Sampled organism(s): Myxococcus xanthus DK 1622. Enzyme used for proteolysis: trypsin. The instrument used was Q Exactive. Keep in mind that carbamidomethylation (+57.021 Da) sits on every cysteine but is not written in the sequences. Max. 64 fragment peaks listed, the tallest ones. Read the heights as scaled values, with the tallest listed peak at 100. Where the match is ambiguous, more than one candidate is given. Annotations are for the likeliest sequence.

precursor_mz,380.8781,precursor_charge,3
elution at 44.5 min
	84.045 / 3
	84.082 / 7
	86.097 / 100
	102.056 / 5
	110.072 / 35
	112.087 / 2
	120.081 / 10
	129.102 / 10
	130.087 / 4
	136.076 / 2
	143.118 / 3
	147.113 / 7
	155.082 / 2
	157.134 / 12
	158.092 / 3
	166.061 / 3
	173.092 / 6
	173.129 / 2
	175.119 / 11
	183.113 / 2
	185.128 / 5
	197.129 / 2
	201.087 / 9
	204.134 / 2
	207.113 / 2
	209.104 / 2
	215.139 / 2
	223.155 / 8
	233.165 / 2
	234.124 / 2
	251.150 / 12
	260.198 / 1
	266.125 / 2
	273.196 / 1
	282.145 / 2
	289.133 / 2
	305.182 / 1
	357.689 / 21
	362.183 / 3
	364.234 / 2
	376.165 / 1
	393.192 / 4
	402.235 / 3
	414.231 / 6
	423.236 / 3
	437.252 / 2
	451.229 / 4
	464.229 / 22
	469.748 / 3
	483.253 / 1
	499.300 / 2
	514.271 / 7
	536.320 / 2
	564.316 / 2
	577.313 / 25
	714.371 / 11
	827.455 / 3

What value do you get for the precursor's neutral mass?
Mass (neutral) 1139.612 Da, computed as (m/z − 1.00728) × 3.

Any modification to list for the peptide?
No, nothing to report.

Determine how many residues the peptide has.
Peptide length = 10 residues.

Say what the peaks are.
84.05 immonium E-H2O | 86.10 immonium L/I | 102.06 immonium E | 110.07 immonium H | 112.09 immonium R-NH3 | 157.13 a2+ | 158.09 y1-NH3+ | 173.09 int. AE-CO | 175.12 y1+ | 185.13 b2+ | 201.09 int. AE | 223.16 int. LH-CO | 251.15 int. LH | 289.13 y2-NH3+ | 357.69 y6++ | 364.23 int. LHL | 376.17 y3-NH3+ | 393.19 y3+ | 414.23 y7++ | 451.23 int. AELH | 464.23 y4+ | 469.75 y8-H2O++ | 514.27 y9++ | 536.32 a5+ | 564.32 b5+ | 577.31 y5+ | 714.37 y6+ | 827.46 y7+

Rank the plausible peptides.
LAELHLASMR (99%)

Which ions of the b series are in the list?
b2 and b5.